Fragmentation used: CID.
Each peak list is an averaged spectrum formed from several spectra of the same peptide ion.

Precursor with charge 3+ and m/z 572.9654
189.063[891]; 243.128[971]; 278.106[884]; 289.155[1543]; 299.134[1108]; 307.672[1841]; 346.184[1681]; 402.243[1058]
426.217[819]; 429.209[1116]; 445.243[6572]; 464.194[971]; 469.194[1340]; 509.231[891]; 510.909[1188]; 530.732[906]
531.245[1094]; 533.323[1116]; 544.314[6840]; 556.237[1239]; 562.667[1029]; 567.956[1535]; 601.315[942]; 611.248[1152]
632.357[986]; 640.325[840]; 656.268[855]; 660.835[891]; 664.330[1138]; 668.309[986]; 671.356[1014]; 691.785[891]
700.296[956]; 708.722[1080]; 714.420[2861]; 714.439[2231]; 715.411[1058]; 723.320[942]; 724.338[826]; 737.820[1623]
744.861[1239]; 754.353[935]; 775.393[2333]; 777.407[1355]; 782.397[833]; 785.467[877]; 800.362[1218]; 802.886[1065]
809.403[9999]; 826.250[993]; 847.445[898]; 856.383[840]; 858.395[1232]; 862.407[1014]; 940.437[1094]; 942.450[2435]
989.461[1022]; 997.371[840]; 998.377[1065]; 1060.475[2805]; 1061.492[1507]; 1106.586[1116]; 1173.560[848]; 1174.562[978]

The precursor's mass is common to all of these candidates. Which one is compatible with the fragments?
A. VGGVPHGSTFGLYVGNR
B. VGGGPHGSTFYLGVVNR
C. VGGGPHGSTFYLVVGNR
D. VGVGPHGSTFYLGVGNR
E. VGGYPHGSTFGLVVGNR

The answer is E. Matched b and y ions stand at 4 for A, 6 for B, 8 for C, 4 for D and 11 for E.

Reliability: 99%
Peak assignments:
  289.16 y2
  346.18 y3
  445.24 y4
  544.31 y5
  714.42 y7
  1106.59 y11
  809.40 y16^2
  668.31 b7
  856.38 b9
  1060.48 b11
  1173.56 b12
  278.11 int GGY
  715.41 y7 isotope
  1061.49 b11 isotope
  1174.56 b12 isotope